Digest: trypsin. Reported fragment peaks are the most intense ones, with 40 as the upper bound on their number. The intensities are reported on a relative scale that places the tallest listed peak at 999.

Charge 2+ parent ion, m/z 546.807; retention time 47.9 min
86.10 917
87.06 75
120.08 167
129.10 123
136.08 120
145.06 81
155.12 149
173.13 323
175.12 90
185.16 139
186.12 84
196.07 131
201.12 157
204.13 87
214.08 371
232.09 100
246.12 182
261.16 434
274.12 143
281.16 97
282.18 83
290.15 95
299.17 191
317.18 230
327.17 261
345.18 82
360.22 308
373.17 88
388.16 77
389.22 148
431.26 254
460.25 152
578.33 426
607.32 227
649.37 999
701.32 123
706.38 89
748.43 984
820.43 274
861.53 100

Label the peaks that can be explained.
  86.10 Imm-L/I
  120.08 Imm-F
  129.10 y1-H2O
  145.06 b2
  173.13 int SI-CO
  186.12 y2-H2O
  201.12 int SI
  204.13 y2
  214.08 b3-H2O
  232.09 b3
  261.16 y3
  290.15 int AFA
  317.18 a4
  327.17 b4-H2O
  345.18 b4
  360.22 y4
  389.22 int VAFA
  431.26 y5
  578.33 y6
  649.37 y7
  748.43 y8

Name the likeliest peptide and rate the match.
#1 GSSIVAFAVGGK, probability 99%

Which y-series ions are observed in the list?
y2, y3, y4, y5, y6, y7 and y8.

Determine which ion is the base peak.
m/z 649.37 = y7; the last 7 residues (AFAVGGK), charge 1+.

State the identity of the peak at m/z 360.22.
m/z 360.22 = y4; the last 4 residues (VGGK), charge 1+.